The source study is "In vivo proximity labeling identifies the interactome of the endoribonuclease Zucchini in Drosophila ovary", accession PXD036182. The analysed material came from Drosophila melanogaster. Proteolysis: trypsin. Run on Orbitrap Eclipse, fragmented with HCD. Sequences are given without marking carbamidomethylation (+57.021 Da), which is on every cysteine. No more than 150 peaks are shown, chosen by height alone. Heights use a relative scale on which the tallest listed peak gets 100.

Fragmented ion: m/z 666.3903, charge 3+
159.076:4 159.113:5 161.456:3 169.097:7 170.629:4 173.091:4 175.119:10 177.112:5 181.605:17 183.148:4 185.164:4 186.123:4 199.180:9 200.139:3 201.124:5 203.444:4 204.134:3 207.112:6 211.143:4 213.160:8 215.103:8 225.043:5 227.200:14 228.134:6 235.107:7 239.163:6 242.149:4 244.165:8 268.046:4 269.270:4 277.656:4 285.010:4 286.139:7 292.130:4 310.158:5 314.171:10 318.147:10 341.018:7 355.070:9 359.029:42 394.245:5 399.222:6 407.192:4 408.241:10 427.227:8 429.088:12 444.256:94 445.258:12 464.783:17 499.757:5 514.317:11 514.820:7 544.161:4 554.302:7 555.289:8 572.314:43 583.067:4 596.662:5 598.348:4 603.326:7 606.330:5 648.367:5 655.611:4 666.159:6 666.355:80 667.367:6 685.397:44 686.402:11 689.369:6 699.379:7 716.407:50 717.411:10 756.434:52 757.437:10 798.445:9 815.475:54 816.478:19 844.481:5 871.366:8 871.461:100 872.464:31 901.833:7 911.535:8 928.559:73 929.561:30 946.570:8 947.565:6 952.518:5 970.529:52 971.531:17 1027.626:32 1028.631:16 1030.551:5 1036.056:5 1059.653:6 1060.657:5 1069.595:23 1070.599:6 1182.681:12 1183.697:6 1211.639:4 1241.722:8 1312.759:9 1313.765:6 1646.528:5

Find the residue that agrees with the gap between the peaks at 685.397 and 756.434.
Measured gap 71.037 versus residue mass 71.037: a match to alanine (A).

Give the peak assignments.
175.119,y1
444.256,y4
572.314,y5
685.397,y6
756.434,y7
871.461,y8
970.529,y9
1069.595,y10
1182.681,y11
603.326,b5
716.407,b6
815.475,b7
408.241,b7++
928.559,b8
464.783,b8++
1027.626,b9
514.317,b9++
1241.722,b11
1312.759,b12
427.227,y4-NH3
554.302,y5-H2O
555.289,y5-NH3
277.656,y5-H2O++
952.518,y9-H2O
699.379,b6-NH3
798.445,b7-NH3
911.535,b8-NH3
648.367,b12-NH3++
173.091,internal TA
185.164,internal LV-CO
200.139,internal NL-CO
213.160,internal LV
215.103,internal VD
228.134,internal NL
242.149,internal LQ
286.139,internal VDA
314.171,internal VVD
399.222,internal VDAL
445.258,y4 isotope
514.820,b9++ isotope
686.402,y6 isotope
717.411,b6 isotope
757.437,y7 isotope
816.478,b7 isotope
872.464,y8 isotope
929.561,b8 isotope
971.531,y9 isotope
1028.631,b9 isotope
1070.599,y10 isotope
1313.765,b12 isotope

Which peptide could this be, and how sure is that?
KNVFNLVLVVDALQPTAR
Estimated probability: 99%

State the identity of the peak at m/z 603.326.
The annotation at m/z 603.326 is b5, which stands for the first 5 residues (KNVFN), charge 1+.

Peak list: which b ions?
b5, b6, b7, b8, b9, b11 and b12.

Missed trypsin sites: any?
1 (after K1).